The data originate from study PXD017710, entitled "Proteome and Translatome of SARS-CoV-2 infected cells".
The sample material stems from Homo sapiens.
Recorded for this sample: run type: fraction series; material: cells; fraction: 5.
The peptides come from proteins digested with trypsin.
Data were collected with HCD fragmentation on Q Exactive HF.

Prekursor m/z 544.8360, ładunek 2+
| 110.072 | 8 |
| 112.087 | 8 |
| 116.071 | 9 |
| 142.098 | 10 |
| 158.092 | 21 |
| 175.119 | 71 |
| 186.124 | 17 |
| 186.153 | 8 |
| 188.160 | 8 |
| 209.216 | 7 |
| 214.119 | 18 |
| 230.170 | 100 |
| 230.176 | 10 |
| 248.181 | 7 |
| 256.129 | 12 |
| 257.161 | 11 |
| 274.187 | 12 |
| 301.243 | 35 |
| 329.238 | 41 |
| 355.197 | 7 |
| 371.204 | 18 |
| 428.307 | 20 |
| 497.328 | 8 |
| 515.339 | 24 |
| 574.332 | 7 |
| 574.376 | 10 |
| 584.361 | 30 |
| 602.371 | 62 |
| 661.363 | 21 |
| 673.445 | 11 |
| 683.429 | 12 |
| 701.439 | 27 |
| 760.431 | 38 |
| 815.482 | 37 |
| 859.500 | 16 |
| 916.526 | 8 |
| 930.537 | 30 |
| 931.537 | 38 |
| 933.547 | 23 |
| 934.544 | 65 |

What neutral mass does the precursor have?
Multiplying (m/z − 1.00728) by 2 gives a neutral mass of 1087.657 Da.

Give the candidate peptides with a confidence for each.
* [TMT6plex]-VVSSVNVR, 0.99

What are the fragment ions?
230.170 (whole tag), 175.119 (y1), 602.371 (b4), 329.238 (b1), 760.431 (y7), 815.482 (b6), 301.243 (a1), 584.361 (b4-H2O), 701.439 (b5), 515.339 (b3), 158.092 (y1-NH3), 661.363 (y6), 428.307 (b2), 371.204 (y3-NH3), 214.119 (internal VN), 186.124 (internal VN-CO), 683.429 (b5-H2O), 274.187 (y2), 257.161 (y2-NH3), 673.445 (a5), 574.376 (a4), 112.087 (imm. R-NH3), 497.328 (b3-H2O), 574.332 (y5)

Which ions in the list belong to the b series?
b1, b2, b3, b4, b5 and b6.

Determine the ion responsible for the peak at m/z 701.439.
At m/z 701.439 the ion is b5, which denotes the first 5 residues (VVSSV), charge 1+.

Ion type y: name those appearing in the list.
y1, y2, y5, y6 and y7.

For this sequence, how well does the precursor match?
The computed m/z is 544.8349; the error is therefore +2.0 ppm.